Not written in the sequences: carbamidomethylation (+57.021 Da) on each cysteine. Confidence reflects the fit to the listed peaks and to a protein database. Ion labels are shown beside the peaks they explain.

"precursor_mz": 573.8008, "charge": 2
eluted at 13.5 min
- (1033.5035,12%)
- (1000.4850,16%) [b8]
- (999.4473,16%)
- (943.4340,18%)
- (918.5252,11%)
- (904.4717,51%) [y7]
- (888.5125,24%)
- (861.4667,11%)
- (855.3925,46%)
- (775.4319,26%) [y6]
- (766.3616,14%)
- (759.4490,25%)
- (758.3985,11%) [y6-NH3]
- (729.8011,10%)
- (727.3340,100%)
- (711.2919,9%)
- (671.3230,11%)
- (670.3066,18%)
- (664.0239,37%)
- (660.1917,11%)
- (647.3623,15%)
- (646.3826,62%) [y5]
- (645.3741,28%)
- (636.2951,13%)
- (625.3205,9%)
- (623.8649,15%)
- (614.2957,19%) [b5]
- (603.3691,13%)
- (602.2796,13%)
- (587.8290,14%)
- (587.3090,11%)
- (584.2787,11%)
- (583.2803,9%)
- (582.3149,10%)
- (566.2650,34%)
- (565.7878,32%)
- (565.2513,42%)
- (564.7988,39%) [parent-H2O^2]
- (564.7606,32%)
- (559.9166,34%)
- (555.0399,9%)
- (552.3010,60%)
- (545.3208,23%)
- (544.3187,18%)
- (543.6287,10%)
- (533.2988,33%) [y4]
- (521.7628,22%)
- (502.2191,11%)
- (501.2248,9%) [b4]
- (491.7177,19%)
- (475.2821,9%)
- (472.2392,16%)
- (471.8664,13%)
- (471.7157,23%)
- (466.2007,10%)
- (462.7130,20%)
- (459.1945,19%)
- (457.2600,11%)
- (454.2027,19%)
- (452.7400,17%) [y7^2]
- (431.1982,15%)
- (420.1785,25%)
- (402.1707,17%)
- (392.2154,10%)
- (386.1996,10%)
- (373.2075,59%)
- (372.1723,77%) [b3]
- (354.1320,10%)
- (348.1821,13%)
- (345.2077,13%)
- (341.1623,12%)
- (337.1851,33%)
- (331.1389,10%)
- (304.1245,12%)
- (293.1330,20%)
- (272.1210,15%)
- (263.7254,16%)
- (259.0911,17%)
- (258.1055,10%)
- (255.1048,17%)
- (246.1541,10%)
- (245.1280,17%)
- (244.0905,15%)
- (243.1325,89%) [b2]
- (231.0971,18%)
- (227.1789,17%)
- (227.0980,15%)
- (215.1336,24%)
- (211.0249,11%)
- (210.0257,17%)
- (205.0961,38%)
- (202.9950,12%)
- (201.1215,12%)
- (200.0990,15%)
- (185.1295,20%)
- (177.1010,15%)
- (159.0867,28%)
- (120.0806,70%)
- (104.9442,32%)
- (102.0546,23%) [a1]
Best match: EIEELEKEK (likely, 70%)

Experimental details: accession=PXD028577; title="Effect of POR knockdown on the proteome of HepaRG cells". The sample was prepared from Homo sapiens. The sample: strain: HepaRG; material: differentiated HepaRG cells. The protein sample was treated with trypsin for digestion. Instrument for these spectra: 6550 iFunnel Q-TOF LC/MS.